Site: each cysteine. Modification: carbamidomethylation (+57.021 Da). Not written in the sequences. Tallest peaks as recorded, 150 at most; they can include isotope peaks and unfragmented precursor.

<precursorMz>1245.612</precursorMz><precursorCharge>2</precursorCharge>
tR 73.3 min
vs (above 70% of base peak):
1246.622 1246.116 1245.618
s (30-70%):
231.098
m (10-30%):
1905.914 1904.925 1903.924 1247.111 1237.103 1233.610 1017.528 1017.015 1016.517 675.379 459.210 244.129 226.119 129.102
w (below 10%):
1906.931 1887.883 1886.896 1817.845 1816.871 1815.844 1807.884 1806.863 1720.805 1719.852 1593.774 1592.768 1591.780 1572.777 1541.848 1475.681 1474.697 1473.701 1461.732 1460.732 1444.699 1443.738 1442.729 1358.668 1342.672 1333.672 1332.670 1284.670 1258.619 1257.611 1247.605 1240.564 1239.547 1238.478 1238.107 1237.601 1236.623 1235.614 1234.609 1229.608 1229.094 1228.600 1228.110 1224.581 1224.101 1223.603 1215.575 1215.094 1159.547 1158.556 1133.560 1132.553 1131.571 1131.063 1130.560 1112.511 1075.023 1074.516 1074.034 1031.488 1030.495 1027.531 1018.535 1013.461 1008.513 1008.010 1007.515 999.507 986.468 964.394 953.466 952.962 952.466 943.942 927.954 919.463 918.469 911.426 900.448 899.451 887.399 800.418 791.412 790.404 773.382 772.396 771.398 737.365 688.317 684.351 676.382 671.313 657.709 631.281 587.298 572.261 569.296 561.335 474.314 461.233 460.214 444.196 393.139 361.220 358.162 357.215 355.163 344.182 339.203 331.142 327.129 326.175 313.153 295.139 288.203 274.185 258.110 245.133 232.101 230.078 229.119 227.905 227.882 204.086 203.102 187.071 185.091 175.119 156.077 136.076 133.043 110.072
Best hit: TEIDKPSQMQVTDVQDNS[+27.9949]ISVK
Match probability: 45%
Close rivals: TEIDKPSQMQVTDVQDNSIS[+27.9949]VK, 45%
The peaks do not settle the modification site.
Protein: Fibronectin (FN1, P02751); Organism: Homo sapiens
Labelled peaks under the best match: 561.335 -> y(5), 675.379 -> y(6), 790.404 -> y(7), 918.469 -> y(8), 1017.528 -> y(9), 1132.553 -> y(10), 1233.610 -> y(11), 1332.670 -> y(12), 1460.732 -> y(13), 1591.780 -> y(14), 1719.852 -> y(15), 1806.863 -> y(16), 1903.924 -> y(17), 952.466 -> y(17)²⁺, 1016.517 -> y(18)²⁺, 1074.034 -> y(19)²⁺, 1130.560 -> y(20)²⁺, 231.098 -> b(2), 344.182 -> b(3), 459.210 -> b(4), 587.298 -> b(5), 684.351 -> b(6), 771.398 -> b(7), 899.451 -> b(8), 1030.495 -> b(9), 1158.556 -> b(10), 1257.611 -> b(11), 1358.668 -> b(12), 1473.701 -> b(13), 737.365 -> b(13)²⁺, 1572.777 -> b(14), 1815.844 -> b(16), 129.102 -> y(1)-H2O, 773.382 -> y(7)-NH3, 999.507 -> y(9)-H2O, 1215.575 -> y(11)-H2O, 1442.729 -> y(13)-H2O, 1886.896 -> y(17)-NH3, 943.942 -> y(17)-NH3²⁺, 1007.515 -> y(18)-H2O²⁺, 326.175 -> b(3)-H2O, 569.296 -> b(5)-H2O, 1013.461 -> b(9)-NH3, 671.313 -> b(12)-NH3²⁺, 203.102 -> a(2), 1236.623 -> parent-H2O²⁺, 1237.103 -> parent-NH3²⁺, 1245.618 -> parent²⁺, 229.119 -> int ID, 230.078 -> int DN, 244.129 -> int DK, 313.153 -> int PSQ, 357.215 -> int IDK, 358.162 -> int EID, 444.196 -> int PSQM, 232.101 -> b(2) isotope, 245.133 -> int DK isotope, 460.214 -> b(4) isotope, 676.382 -> y(6) isotope, 772.396 -> b(7) isotope, 791.412 -> y(7) isotope, 900.448 -> b(8) isotope, 952.962 -> y(17)²⁺ isotope, 953.466 -> y(17)²⁺ 2nd isotope, 1008.010 -> y(18)-H2O²⁺ isotope, 1008.513 -> y(18)-H2O²⁺ 2nd isotope, 1017.015 -> y(18)²⁺ isotope, 1018.535 -> y(9) isotope, 1131.063 -> y(20)²⁺ isotope, 1131.571 -> y(20)²⁺ 2nd isotope, 1133.560 -> y(10) isotope, 1234.609 -> y(11) isotope, 1235.614 -> y(11) 2nd isotope, 1237.601 -> parent-NH3²⁺ isotope, 1238.107 -> parent-NH3²⁺ 2nd isotope, 1246.116 -> parent²⁺ isotope, 1246.622 -> parent²⁺ 2nd isotope, 1258.619 -> b(11) isotope, 1333.672 -> y(12) isotope, 1461.732 -> y(13) isotope, 1474.697 -> b(13) isotope, 1887.883 -> y(17)-NH3 isotope, 1904.925 -> y(17) isotope, 1905.914 -> y(17) 2nd isotope, 1906.931 -> y(17) 3rd isotope

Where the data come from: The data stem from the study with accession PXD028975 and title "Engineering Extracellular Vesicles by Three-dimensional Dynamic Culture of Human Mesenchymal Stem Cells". The analysed material came from Homo sapiens. Sample details: strain: primary bone marrow mesenchymal stem cells; material: extracellular vesicles from conditioned medium; treatment: 3D dynamic aggregate culture; medium: alpha-MEM with 10% EV-depleted fetal bovine serum; extract: PEG precipitation, S-trap digest, high pH reversed-phase fractionation. The peptides result from digestion with trypsin. Instrument for these spectra: Q Exactive HF.